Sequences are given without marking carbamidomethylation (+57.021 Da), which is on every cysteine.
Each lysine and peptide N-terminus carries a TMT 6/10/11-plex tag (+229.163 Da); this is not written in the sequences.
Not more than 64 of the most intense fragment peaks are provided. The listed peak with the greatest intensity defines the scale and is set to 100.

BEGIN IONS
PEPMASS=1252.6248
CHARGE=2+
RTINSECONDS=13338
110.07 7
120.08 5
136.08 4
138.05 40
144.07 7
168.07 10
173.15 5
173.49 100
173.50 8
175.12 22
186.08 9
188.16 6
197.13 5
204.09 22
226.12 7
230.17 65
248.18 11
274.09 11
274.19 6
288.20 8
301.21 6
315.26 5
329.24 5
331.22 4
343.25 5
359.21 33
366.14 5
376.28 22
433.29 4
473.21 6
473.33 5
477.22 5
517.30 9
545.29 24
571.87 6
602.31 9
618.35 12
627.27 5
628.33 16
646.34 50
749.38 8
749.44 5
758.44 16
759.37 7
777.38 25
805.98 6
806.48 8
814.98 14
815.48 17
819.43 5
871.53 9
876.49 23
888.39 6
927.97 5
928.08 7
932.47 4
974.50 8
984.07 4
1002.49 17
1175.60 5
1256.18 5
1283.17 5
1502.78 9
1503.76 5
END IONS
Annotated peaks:
y1 +R	175.12
y2 +V	274.19
y7	876.49
b1 +E	359.21
b2 +W	545.29
b3 +T	646.34
b4 +M	777.38
b6 +PQ	1002.49
y8-NH3	974.50
b3-H2O	628.33
b4-H2O	759.37
a1	331.22
a2	517.30
a3	618.35
int(PPYD)	473.21
int(PGPPYD)	627.27
imm. F	120.08
imm. Y	136.08
cleaved tag	230.17
Putative IDs:
1. EWTMPQPGPPYDVQVFEVR (90%)
Modifications: only the fixed ones | Chemical formula: C113[13C]4H171N26[15N]O32S | Error: -2.3 ppm | Share of listed intensity explained: 42% | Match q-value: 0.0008 | Source protein: Myomesin-3 (MYOM3, A0A4X1VZ22) | Location: 956-974 | Residues whose order the peaks leave open: P5-Q6, P7-D12, V13-E17

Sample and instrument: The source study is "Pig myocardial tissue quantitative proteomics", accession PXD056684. The sample was taken from Sus scrofa domesticus. Experimental condition: strain: Large White; material: myocardial tissue. Proteolysis was carried out with trypsin. Fragmentation was carried out by HCD, with Orbitrap Fusion as the instrument.